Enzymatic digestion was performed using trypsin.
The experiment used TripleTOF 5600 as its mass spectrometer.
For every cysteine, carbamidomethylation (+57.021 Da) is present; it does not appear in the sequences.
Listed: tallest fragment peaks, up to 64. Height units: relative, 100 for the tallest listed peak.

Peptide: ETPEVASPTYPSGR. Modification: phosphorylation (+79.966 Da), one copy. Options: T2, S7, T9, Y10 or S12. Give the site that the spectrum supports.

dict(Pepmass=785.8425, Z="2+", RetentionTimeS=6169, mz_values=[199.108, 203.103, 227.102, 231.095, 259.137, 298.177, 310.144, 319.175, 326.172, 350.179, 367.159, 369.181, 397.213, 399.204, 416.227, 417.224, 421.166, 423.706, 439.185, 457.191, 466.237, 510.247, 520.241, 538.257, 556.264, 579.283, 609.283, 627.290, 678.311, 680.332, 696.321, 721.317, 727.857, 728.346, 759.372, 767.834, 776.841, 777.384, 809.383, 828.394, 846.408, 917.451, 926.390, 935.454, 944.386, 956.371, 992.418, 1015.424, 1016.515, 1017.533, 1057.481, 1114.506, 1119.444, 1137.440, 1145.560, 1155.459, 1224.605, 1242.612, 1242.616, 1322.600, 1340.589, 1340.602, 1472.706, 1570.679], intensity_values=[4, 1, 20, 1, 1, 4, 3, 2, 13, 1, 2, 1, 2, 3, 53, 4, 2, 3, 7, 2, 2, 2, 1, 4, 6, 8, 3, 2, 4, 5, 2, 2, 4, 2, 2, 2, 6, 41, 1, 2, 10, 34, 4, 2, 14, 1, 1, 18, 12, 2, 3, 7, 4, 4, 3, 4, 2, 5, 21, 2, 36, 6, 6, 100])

The site is S7, and the peptide is written ETPEVAS(+79.97)PTYPSGR. Supporting ion data: y6+ at 680.332 and y7+ at 777.384. Fit: S7, not T9. Looking at y5+ at 579.283, y6+ at 680.332 and y7+ at 777.384, the match is with S7, not with Y10. The assignment to S7 agrees with y8+ at 944.386, y9+ at 1015.424 and y12+ at 1340.589, while the assignment to T2 does not.

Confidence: firm
Peak labels: int. TP (199.108) | a2+ (203.103) | int. PE (227.102) | b2+ (231.095) | b3-H2O+ (310.144) | y3+ (319.175) | int. PEV (326.172) | y4-NH3+ (399.204) | y4+ (416.227) | y8-H3PO4++ (423.706) | b4-H2O+ (439.185) | b4+ (457.191) | b5-H2O+ (538.257) | b5+ (556.264) | y5+ (579.283) | b6-H2O+ (609.283) | b6+ (627.290) | y6+ (680.332) | b7-H3PO4+ (696.321) | y13++ (721.317) | y7-H2O+ (759.372) | parent-H2O++ (776.841) | y7+ (777.384) | y8-H3PO4+ (846.408) | y9-H3PO4+ (917.451) | y8-H2O+ (926.390) | y8+ (944.386) | y9+ (1015.424) | y10-H3PO4+ (1016.515) | b10-H3PO4+ (1057.481) | y10+ (1114.506) | b10-H2O+ (1137.440) | y11-H3PO4+ (1145.560) | b10+ (1155.459) | y12-H3PO4+ (1242.612) | y12-H2O+ (1322.600) | y12+ (1340.589) | parent+ (1570.679)